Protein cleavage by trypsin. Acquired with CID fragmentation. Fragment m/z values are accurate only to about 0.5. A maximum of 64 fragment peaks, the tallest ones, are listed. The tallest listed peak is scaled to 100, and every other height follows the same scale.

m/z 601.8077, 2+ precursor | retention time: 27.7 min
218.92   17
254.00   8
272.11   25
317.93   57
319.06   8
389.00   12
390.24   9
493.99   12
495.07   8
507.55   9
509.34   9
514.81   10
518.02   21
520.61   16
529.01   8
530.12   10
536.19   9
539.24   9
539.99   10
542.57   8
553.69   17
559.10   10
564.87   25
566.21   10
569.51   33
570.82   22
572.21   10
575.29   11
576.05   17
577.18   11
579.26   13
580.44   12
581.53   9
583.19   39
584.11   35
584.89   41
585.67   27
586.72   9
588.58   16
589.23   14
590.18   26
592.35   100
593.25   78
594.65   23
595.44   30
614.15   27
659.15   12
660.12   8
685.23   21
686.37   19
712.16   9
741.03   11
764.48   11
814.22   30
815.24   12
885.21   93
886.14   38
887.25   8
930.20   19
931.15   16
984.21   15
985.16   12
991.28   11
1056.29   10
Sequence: M(ox)AVAEAPQEIK [confident, 99%]
Molecular formula: C51H87N13O18S; Explained intensity: 36%; Bonds covered: 6 of 10; Neutral mass: 1201.601 Da; Order not fixed by the main ion series: M1-A2, P7-I10
Interpreted peaks: y5 (614.15), y6 (685.23), y7 (814.22), y8 (885.21), y9 (984.21), b2 (218.92), b3 (317.93), b5 (518.02), b6 (589.23), b10 (1056.29), b4 or y3 (389.00), prec-H2O^2 (592.35), y7+i (815.24), y8+i (886.14)